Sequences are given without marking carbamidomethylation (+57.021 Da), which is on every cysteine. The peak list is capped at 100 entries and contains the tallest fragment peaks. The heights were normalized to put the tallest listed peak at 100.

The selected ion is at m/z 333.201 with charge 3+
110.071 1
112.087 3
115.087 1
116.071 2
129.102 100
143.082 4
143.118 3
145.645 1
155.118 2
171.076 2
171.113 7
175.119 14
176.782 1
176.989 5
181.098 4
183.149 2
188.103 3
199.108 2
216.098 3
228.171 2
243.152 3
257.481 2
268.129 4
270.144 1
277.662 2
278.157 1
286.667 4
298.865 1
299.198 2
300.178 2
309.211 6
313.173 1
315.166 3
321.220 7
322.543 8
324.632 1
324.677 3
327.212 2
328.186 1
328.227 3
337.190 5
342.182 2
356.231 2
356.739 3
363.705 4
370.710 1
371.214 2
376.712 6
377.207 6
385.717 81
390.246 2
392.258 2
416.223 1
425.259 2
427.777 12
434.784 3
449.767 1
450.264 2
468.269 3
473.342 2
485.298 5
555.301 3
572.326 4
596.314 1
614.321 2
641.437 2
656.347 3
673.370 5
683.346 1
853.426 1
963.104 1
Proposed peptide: VKPTSPGRR
Certainty: high, 99%
Formula: C42H76N16O12
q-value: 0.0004
Protein match: Large ribosomal subunit protein uL2 (rplB, Q2SU30)
Observed mass: 996.581 Da
Residues whose order the peaks leave open: P6-R8
Interpreted peaks: y7++ 385.717; y1 175.119; y7-NH3++ 377.207; y7-H2O++ 376.712; y6++ 337.190; y6 673.370; y4 485.298; y5++ 286.667; y5 572.326; y5-NH3 555.301; y6-NH3 656.347; y4-NH3 468.269; imm(R-NH3) 112.087; y4++ 243.152; y7+++ 257.481; y8+++ 300.178; b2 228.171; y3-NH3 371.214; y5-H2O++ 277.662; y6-H2O++ 328.186; internal PTSPGR 596.314; y8++ 449.767; y5-NH3++ 278.157

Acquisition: The study covers Homo sapiens and Burkholderia thailandensis. Sample conditions: extract: total lysate (input); fraction: gel band 10. Digestion of the proteins employed trypsin. Instrument: Q Exactive.